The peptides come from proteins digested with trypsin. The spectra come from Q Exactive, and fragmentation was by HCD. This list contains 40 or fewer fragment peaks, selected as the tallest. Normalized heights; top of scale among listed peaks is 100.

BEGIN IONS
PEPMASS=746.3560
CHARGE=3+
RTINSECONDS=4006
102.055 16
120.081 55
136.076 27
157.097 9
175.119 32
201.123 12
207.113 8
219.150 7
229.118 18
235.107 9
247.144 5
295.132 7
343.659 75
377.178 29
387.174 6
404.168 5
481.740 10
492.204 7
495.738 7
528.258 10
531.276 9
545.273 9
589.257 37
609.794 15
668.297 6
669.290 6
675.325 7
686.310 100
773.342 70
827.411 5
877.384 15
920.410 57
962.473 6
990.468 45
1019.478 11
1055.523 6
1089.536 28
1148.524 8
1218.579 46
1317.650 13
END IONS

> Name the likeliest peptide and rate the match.
YGGLHFSDLVEVFSPPDSDR
Estimated probability: 0.99

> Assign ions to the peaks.
175.119 [y1], 377.178 [y3], 492.204 [y4], 589.257 [y5], 295.132 [y5^2+], 686.310 [y6], 343.659 [y6^2+], 773.342 [y7], 387.174 [y7^2+], 920.410 [y8], 1019.478 [y9], 1148.524 [y10], 528.258 [b5], 675.325 [b6], 877.384 [b8], 990.468 [b9], 495.738 [b9^2+], 1089.536 [b10], 545.273 [b10^2+], 1218.579 [b11], 609.794 [b11^2+], 1317.650 [b12], 668.297 [y6-18], 669.290 [y6-17], 962.473 [a9], 201.123 [DL-28 internal], 207.113 [FS-28 internal], 219.150 [VF-28 internal], 229.118 [DL internal], 235.107 [FS internal], 247.144 [VF internal], 102.055 [imm(E)], 120.081 [imm(F)], 136.076 [imm(Y)]

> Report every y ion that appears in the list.
y1, y3, y4, y5, y6, y7, y8, y9 and y10.